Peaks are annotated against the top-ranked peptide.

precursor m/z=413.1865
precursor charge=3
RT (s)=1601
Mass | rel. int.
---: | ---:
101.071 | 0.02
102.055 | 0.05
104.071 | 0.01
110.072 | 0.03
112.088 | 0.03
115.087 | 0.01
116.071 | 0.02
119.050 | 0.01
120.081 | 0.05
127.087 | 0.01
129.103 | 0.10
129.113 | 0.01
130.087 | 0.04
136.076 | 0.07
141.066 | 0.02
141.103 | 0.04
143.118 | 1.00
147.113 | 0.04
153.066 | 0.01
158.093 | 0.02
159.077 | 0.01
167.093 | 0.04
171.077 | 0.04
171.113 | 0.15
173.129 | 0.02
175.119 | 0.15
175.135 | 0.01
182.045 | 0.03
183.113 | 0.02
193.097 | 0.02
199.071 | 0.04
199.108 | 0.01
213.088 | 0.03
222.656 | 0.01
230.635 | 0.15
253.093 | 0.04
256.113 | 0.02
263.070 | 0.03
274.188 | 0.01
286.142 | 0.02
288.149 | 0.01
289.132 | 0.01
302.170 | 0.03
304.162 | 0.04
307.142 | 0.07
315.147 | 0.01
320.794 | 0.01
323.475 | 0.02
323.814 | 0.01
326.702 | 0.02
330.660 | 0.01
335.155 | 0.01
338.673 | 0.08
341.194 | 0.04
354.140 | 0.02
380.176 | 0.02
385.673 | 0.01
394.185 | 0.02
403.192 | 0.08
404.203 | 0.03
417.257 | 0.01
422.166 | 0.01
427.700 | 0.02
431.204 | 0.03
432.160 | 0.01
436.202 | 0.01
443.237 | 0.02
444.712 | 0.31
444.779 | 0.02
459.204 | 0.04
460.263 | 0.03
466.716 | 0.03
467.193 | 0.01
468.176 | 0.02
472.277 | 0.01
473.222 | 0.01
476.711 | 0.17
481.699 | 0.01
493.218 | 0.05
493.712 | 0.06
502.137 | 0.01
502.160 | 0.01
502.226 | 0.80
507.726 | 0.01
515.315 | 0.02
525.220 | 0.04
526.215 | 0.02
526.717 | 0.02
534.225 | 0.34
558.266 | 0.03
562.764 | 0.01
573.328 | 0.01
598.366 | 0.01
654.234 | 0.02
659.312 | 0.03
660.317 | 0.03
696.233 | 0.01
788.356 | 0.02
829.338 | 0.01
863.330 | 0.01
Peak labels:
- y(1) +R, 175.12
- y(2) +E, 304.16
- y(3) +R, 460.26
- y(3)++, 230.64
- y(4)++ +D, 288.15
- y(5)++ +T, 338.67
- y(6)++ +E, 403.19
- y(7)++ +M(ox), 476.71
- y(8)++ +D, 534.23
- b(2) +GL, 171.11
- b(3) +D, 286.14
- y(1)-NH3, 158.09
- y(3)-NH3, 443.24
- y(4)-NH3, 558.27
- y(5)-NH3, 659.31
- y(6)-NH3, 788.36
- y(6)-H2O++, 394.19
- y(7)-CH4SO++, 444.71
- y(8)-CH4SO++, 502.23
- y(8)-H2O++, 525.22
- a(2), 143.12
- internal-DM(ox), 263.07
- imm. E, 102.06
- imm. R-NH3, 112.09
- imm. R, 129.11
Candidates, best first:
1) GLDM(ox)ETDRER	near certain, 99%
Modified residues: oxidation on M4; Calculated monoisotopic mass: 1236.5405 Da; Precursor error: -2.3 ppm; Backbone bonds with an ion: 8 of 9; Protein: Helicase MOV-10 (MOV10, Q9HCE1); Location: 25-34; Species: Homo sapiens; Order not fixed by the main ion series: G1-L2

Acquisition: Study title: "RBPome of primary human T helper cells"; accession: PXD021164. The sample material stems from Homo sapiens. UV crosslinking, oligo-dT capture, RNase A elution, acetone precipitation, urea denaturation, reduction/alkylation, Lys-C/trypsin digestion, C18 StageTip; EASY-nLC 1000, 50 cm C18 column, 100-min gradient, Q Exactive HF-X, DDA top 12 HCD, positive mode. The protease used was trypsin. Note that fragmentation was by HCD.